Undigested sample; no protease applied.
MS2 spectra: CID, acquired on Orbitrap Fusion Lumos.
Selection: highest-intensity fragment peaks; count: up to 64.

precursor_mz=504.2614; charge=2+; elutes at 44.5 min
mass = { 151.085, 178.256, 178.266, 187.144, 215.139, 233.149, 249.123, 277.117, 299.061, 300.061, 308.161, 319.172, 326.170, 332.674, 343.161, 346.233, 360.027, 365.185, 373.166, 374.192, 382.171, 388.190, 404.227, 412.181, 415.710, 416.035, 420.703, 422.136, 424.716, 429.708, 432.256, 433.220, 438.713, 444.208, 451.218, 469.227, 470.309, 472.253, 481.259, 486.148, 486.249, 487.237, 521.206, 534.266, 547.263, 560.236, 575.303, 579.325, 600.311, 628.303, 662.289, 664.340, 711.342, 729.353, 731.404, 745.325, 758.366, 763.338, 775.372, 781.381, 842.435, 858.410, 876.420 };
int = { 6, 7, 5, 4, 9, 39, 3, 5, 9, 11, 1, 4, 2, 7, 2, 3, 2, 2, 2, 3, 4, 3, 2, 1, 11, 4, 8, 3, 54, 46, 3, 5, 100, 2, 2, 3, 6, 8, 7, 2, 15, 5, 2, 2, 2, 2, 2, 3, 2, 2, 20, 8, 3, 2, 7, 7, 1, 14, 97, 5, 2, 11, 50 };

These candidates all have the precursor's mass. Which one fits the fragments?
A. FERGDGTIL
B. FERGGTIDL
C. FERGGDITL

Answer: C
The b and y ion matches total 10 for A, 7 for B and 12 for C.

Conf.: 0.99
Identified fragments: y2-H2O (215.139); y2 (233.149); a2 (249.123); b2 (277.117); internal-GGDI (343.161); y3 (346.233); b7++ (388.190); b8-H2O++ (429.708); b3 (433.220); b8++ (438.713); b5 (547.263); y6 (575.303); b6 (662.289); y7 (731.404); b7 (775.372); y8-H2O (842.435); b8-H2O (858.410); b8 (876.420)